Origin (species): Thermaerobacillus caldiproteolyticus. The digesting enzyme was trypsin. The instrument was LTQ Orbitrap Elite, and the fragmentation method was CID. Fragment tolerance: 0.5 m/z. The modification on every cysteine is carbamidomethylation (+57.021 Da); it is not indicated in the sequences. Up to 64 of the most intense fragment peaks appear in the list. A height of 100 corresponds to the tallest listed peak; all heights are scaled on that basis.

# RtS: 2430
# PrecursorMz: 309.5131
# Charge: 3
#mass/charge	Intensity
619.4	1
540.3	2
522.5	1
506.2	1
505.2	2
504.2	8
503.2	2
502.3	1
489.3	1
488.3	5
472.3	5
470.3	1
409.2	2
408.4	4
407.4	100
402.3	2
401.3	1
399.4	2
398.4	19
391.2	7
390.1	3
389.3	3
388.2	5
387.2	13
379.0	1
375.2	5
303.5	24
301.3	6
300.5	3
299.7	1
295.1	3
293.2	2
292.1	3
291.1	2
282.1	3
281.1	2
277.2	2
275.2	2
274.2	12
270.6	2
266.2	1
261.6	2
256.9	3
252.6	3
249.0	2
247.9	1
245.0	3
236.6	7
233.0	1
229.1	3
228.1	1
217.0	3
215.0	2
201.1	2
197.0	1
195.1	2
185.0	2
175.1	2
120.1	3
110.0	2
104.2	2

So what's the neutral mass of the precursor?
Take the m/z, subtract 1.00728, multiply what remains by 3, and you get 925.517 Da.

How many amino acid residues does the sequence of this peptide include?
Residues: 8.

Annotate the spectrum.
274.2 -> y2, 387.2 -> y3, 488.3 -> y4, 407.4 -> y7++, 398.4 -> y7-H2O++, 303.5 -> precursor-H2O+++, 388.2 -> y3 iso1, 489.3 -> y4 iso1

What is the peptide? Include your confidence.
IGHMTLVR 99%

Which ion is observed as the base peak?
The peak at m/z 407.4 comes from y7++, that is, the last 7 residues (GHMTLVR), charge 2+.

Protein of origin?
Histidinol-phosphatase (HNR31_000577, A0A7V9Z4K4), residues 172 to 179.

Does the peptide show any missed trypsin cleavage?
No missed sites.